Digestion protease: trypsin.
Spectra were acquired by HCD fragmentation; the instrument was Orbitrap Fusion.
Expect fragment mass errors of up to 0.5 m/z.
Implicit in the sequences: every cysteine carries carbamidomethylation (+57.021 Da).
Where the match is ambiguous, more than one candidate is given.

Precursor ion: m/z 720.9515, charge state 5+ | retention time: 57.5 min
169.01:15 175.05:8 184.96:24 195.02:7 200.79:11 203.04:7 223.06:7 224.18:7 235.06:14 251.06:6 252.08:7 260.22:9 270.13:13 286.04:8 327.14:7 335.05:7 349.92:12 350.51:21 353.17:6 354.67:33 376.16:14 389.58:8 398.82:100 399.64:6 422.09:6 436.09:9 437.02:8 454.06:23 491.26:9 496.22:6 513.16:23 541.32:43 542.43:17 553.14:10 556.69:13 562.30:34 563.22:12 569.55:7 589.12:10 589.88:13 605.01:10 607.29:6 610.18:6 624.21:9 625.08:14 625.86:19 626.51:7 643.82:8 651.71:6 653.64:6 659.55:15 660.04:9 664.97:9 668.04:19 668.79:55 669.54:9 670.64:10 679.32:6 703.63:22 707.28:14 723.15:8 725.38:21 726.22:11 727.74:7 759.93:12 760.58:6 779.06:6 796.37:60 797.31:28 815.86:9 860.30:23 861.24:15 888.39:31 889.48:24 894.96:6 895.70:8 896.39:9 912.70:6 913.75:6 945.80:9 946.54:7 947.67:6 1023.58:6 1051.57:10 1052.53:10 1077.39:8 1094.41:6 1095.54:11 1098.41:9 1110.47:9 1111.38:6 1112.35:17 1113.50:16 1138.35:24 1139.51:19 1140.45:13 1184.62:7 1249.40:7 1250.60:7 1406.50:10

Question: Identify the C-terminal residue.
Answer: Arginine [R].

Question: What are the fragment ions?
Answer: 175.05 [y1] | 376.16 [y3] | 398.82 [y7²⁺] | 491.26 [y4] | 541.32 [b5] | 542.43 [b5 13C] | 556.69 [y11²⁺] | 562.30 [y5] | 563.22 [y5 13C] | 664.97 [y20³⁺] | 707.28 [b7-H2O] | 725.38 [b7] | 726.22 [b7 13C] | 759.93 [y15²⁺ or y23-H2O³⁺] | 796.37 [y7] | 797.31 [y7 13C] | 888.39 [b8] | 895.70 [y18²⁺] | 945.80 [y19²⁺] | 1051.57 [b9] | 1094.41 [y11-H2O] | 1098.41 [b21²⁺] | 1112.35 [y11] | 1249.40 [y12]

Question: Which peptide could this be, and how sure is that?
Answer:
#1 RSSPLPSYYSPATTTTTASLIGVHGSGDPHADNSR, probability 0.99

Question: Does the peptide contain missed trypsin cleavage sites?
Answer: 1 in total, after R1.

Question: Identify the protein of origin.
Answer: Transcription factor SPATULA (SPT, Q9FUA4), residues 59 to 93; the same sequence is also encoded elsewhere (other genes: 2).

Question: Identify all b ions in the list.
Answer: b5, b7, b8, b9 and b21.